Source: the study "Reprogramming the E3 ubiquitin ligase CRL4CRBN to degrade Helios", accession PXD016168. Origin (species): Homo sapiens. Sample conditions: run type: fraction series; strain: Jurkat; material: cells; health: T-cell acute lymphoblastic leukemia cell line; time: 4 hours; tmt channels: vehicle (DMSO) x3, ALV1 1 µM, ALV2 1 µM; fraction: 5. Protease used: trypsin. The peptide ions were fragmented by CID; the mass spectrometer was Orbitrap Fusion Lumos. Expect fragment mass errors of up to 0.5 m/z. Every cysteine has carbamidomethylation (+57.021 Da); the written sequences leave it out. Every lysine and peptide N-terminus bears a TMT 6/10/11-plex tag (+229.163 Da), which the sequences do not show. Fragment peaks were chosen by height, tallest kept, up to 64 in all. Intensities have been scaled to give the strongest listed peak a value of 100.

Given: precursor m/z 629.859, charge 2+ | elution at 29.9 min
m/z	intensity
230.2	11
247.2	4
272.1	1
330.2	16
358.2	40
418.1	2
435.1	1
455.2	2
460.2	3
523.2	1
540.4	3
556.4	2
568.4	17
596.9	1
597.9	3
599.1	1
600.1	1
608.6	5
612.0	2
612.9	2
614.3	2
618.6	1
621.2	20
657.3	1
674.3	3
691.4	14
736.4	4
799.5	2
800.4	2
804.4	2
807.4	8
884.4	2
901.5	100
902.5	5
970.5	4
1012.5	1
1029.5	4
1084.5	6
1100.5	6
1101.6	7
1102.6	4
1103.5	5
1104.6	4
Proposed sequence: QPIPAAYNR
Certainty: confident, 99%
Other candidates: n/a
Elemental formula: C54[13C]4H92N15[15N]O15; Theoretical neutral mass: 1257.7033 Da; Share of listed intensity explained: 69%; Protein match: Parafibromin (CDC73, Q6P1J9); Residues: 284-292; Species: Homo sapiens; Residues whose order the peaks leave open: P4-A5
Interpreted peaks: {"y(6)+": 691.4, "y(7)+ +I": 804.4, "y(8)+ +P": 901.5, "b(1)+ +Q": 358.2, "b(2)+ +P": 455.2, "b(3)+ +I": 568.4, "b(5)+ +PA": 736.4, "b(6)+ +A": 807.4, "b(7)+ +Y": 970.5, "b(8)+ +N": 1084.5, "y(6)-NH3+": 674.3, "y(8)-NH3+": 884.4, "a(1)+": 330.2, "a(3)+": 540.4, "y(8)+ isotope": 902.5}